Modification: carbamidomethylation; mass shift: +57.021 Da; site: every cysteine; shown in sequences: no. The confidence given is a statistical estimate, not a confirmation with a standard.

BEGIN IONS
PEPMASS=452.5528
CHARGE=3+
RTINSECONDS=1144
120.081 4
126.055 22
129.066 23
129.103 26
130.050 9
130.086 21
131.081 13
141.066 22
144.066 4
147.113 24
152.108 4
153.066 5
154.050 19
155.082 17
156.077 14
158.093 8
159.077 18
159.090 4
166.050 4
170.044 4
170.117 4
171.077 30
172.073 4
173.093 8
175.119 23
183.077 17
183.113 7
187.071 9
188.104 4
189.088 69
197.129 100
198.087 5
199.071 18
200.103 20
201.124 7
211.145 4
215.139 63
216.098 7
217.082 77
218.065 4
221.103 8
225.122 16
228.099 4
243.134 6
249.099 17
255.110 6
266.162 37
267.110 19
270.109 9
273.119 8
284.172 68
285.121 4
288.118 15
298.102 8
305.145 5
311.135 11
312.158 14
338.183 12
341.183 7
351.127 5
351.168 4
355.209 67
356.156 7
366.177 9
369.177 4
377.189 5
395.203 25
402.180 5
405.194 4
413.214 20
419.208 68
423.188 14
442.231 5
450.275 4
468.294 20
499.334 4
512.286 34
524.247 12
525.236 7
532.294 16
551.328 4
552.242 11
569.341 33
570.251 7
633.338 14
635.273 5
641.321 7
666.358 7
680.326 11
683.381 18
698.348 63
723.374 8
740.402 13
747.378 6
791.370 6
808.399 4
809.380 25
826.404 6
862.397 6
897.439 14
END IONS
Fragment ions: {"284.17": "y2+", "215.14": "a2+", "698.35": "y6+", "266.16": "y2-H2O+", "512.29": "y4+", "129.10": "y1-H2O+", "395.20": "y3-H2O+", "809.38": "y7-NH3+", "147.11": "y1+", "130.09": "y1-NH3+", "413.21": "y3+", "225.12": "b2-H2O+", "288.12": "int. SEA", "312.16": "b3-H2O+", "897.44": "y8+", "366.18": "int. VEH", "270.11": "int. SEA-H2O", "641.32": "y5+", "243.13": "b2+", "826.40": "y7+", "808.40": "y7-H2O+", "405.19": "y7-NH3++"}
Proposed sequence: ELSEAQGEVEHK (0.99)
Mods: none
Elemental formula: C56H90N16O23
Precursor mass error: +0.1 ppm
Matched intensity: 31%
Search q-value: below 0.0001
Precursor neutral mass: 1354.637 Da
Further peaks fit a co-eluting peptide: TGNTLPM(ox)R/2 at m/z 453.23, with b2+ 159.08, y1+ 175.12, b3+ 273.12, y3+ 419.21, y4+ 532.29, y5+ 633.34, y6+ 747.38

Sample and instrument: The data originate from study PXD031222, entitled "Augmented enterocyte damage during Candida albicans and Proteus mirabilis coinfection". The study's record names Candida albicans and Proteus mirabilis HI4320. The study asks why coinfection of enterocytes with Candida albicans and Proteus mirabilis causes more host cell damage than either microbe alone. For proteomics, P. mirabilis was grown in plain cell culture medium (KBM) or in Candida-conditioned KBM (CCM) for 5 h. Bacterial pellets (proteome) and supernatants (secretome) were analysed to compare hemolysin HpmA abundance. Recorded for this sample: strain: HI4320; medium: KBM cell culture medium; treatment: none (unconditioned medium); time: 5 h. The protease here was trypsin. The data come from Q Exactive HF.